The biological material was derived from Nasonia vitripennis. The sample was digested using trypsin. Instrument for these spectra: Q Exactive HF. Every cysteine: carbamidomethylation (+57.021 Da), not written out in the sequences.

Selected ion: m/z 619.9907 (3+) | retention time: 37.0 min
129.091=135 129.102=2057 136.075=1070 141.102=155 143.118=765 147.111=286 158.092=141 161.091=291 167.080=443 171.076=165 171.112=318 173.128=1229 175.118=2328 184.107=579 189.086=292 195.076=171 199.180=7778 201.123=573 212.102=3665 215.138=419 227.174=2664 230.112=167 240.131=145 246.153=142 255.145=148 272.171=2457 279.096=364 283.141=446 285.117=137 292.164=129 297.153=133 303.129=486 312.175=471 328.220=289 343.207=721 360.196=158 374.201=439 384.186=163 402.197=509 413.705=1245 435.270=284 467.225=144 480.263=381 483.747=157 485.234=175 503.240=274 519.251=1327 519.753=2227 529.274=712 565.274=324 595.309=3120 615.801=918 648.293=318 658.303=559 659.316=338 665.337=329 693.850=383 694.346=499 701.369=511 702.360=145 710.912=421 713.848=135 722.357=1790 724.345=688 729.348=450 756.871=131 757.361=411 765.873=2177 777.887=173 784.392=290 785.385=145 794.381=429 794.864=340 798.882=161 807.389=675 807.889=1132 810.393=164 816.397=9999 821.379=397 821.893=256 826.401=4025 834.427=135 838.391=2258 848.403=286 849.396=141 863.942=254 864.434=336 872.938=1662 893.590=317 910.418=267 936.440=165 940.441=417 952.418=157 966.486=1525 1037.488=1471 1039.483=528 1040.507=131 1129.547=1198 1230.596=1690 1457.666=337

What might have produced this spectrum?
IITSGGVTYKNEPWHR
Posterior probability: 99%

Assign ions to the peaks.
y1 at 175.118 | y2 at 312.175 | y4 at 595.309 | y5 at 724.345 | y6 at 838.391 | y7 at 966.486 | y7++ at 483.747 | y8 at 1129.547 | y8++ at 565.274 | y9 at 1230.596 | y9++ at 615.801 | y10++ at 665.337 | y11++ at 693.850 | y12++ at 722.357 | y13++ at 765.873 | y14++ at 816.397 | y15++ at 872.938 | b2 at 227.174 | b3 at 328.220 | y1-NH3 at 158.092 | y12-NH3++ at 713.848 | y13-H2O++ at 756.871 | y13-NH3++ at 757.361 | y14-H2O++ at 807.389 | y14-NH3++ at 807.889 | a2 at 199.180 | int(TS-CO) at 161.091 | int(TS-H2O) at 171.076 | int(VT-CO) at 173.128 | int(TS) at 189.086 | int(VT) at 201.123 | int(IT) at 215.138 | int(YK) at 292.164 | int(TSGG) at 303.129 | immonium Y at 136.075 | y11++ 13C at 694.346

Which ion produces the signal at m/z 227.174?
What appears at m/z 227.174 is b2, namely the first 2 residues (II), charge 1+.